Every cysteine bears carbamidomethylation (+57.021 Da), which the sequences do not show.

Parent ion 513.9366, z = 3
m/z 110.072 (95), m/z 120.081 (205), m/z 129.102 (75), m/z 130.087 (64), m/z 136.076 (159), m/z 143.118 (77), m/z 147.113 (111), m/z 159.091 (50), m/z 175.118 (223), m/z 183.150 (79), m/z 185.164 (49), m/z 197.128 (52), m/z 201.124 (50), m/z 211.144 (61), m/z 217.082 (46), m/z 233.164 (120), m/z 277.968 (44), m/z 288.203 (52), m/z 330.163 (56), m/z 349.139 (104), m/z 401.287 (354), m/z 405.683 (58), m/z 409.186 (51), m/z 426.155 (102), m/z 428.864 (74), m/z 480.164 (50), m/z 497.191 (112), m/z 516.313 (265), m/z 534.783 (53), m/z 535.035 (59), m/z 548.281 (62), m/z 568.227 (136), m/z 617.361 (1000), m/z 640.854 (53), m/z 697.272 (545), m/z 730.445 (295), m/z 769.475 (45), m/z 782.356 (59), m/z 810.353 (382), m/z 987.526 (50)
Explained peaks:
110.07  immonium H
175.12  y1+
217.08  internal TD
288.20  y2+
330.16  internal ITD
349.14  b6++
401.29  y3+
405.68  b7++
409.19  internal HAAE
426.16  b3+
480.16  b4-NH3+
497.19  b4+
516.31  y4+
568.23  b5+
617.36  y5+
697.27  b6+
730.45  y6+
782.36  a7+
810.35  b7+
Sequences that fit:
- CQHAAEIITDLLR 0.99
Elemental formula: C65H110N20O21S | Mass error: +0.3 ppm | Cleavages seen: 10 of 12 | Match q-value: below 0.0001 | Organism: Mus musculus | Residues the ladder does not order: C1-H3

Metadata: Biological source: Mus musculus. Conditions of this sample: material: retina; genotype: Pde6b rd10 homozygous; health: retinitis pigmentosa model; time: postnatal day 38; setting: dark rearing to postnatal day 28, then cyclic light rearing for 9 days; sex: male. The protein sample was treated with trypsin for digestion. How were the spectra acquired? On Q Exactive, using HCD.